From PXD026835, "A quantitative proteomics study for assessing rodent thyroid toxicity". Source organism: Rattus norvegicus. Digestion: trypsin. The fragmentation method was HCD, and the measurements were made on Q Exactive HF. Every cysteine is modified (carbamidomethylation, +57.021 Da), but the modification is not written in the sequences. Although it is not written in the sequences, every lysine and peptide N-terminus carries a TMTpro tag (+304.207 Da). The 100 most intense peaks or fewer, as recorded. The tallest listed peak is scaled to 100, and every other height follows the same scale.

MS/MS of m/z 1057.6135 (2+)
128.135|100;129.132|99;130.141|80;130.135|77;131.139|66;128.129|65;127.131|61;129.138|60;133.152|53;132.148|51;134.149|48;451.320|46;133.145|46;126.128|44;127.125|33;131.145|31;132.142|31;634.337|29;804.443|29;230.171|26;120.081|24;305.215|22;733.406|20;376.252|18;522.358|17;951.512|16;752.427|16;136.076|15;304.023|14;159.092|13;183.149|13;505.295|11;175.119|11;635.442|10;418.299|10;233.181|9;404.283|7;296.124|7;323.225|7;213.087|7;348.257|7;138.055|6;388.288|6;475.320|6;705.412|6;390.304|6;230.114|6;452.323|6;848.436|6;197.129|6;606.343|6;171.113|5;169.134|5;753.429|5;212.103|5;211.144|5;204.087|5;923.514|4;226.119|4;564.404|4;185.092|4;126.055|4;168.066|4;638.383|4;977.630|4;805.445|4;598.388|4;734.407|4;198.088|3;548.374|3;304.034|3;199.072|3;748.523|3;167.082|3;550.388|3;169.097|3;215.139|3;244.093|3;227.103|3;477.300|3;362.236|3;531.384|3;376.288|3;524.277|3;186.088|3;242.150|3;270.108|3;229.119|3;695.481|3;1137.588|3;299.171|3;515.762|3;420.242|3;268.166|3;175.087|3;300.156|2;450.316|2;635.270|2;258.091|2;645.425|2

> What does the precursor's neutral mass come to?
A neutral mass of 2113.212 Da follows from (m/z − 1.00728) × 2.

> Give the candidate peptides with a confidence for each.
1. AEEVAFWTQLLAK | 0.99

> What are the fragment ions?
451.32 → y1
522.36 → y2
635.44 → y3
748.52 → y4
977.63 → y6
376.25 → b1
505.30 → b2
634.34 → b3
733.41 → b4
804.44 → b5
951.51 → b6
1137.59 → b7
348.26 → a1
477.30 → a2
606.34 → a3
705.41 → a4
923.51 → a6
300.16 → int EVA
120.08 → imm(F)
159.09 → imm(W)
305.22 → whole tag
126.13 → tag reporter
127.13 → tag reporter
127.13 → tag reporter
128.13 → tag reporter
128.14 → tag reporter
129.13 → tag reporter
129.14 → tag reporter
130.14 → tag reporter
130.14 → tag reporter
131.14 → tag reporter
131.15 → tag reporter
132.14 → tag reporter
132.15 → tag reporter
133.15 → tag reporter
133.15 → tag reporter
134.15 → tag reporter
452.32 → y1 isotope
734.41 → b4 isotope
805.45 → b5 isotope

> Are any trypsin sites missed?
None present.

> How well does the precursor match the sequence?
The calculated m/z comes out at 1057.6107, for an error of +2.6 ppm.

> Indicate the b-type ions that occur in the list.
b1, b2, b3, b4, b5, b6 and b7.

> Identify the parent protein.
Liver carboxylesterase B-1 (Q63010), residues 539 to 551 (other genes whose proteins hold it: 4).